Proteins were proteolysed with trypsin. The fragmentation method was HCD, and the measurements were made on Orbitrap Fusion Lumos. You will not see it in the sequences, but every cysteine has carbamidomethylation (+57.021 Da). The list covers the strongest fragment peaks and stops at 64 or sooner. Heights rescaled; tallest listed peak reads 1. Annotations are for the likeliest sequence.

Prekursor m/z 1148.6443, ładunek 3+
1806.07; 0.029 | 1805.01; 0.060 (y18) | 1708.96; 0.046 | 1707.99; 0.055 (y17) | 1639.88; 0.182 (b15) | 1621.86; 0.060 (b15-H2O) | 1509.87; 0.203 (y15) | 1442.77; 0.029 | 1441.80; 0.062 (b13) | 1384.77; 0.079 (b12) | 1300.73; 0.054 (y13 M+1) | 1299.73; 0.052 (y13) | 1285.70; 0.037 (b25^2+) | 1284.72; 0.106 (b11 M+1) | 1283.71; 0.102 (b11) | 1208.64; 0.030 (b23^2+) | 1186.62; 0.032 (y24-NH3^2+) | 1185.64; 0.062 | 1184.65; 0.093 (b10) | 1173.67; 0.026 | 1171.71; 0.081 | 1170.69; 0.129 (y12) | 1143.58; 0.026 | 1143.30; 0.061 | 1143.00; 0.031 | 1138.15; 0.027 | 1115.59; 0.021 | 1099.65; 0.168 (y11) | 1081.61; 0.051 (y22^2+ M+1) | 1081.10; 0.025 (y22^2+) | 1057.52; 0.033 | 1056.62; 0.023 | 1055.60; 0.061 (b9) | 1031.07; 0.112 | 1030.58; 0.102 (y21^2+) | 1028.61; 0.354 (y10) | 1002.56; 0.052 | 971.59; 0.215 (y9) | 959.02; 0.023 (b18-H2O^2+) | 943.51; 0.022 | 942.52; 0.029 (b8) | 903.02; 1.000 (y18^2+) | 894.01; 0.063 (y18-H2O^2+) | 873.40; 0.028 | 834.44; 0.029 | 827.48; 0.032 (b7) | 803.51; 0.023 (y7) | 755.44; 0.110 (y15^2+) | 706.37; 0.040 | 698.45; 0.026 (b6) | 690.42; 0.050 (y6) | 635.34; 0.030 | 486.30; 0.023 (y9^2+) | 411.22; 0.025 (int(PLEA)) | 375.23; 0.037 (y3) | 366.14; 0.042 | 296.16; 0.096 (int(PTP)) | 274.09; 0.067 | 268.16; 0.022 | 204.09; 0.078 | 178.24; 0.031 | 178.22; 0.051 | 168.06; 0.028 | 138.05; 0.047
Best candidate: LKELTLEDLEVTGPTPPTPLEAAGPALTTLSLR, probable
Chemical formula: C154H259N37O51 | Bonds covered: 20 of 32 | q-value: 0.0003 | Observed mass: 3442.911 Da